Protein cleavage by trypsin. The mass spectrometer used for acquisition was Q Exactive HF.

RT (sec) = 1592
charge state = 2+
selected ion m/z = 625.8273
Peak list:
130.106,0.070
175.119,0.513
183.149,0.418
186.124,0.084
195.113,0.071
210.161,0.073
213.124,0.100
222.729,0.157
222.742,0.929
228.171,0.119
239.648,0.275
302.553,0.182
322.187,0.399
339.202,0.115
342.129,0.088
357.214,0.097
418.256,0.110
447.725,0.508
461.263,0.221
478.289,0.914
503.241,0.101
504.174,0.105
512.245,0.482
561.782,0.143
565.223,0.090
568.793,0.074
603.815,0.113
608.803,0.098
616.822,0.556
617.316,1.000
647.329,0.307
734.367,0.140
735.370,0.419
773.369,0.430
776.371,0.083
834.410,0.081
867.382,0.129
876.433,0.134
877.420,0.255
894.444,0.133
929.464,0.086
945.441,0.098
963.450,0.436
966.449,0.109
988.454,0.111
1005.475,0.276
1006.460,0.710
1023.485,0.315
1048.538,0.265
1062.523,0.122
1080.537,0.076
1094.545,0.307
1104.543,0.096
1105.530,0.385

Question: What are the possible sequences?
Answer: KVETEADRFR
Certainty: confident

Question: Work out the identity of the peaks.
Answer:
175.12  y1
210.16  b2-H2O
228.17  b2
322.19  y2
339.20  b3-H2O
357.21  b3
447.73  y7^2
461.26  y3-NH3
478.29  y3
503.24  y8-H2O^2
512.25  y8^2
561.78  y9^2
616.82  precursor-H2O^2
617.32  precursor-NH3^2
647.33  y5-NH3
773.37  b7
776.37  y6-NH3
876.43  y7-H2O
877.42  y7-NH3
894.44  y7
929.46  b8
1005.48  y8-H2O
1006.46  y8-NH3
1023.49  y8
1104.54  y9-H2O
1105.53  y9-NH3

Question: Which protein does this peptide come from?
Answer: ATP synthase subunit b, chloroplastic (atpF, A0A1S5RW05), residues 95 to 104.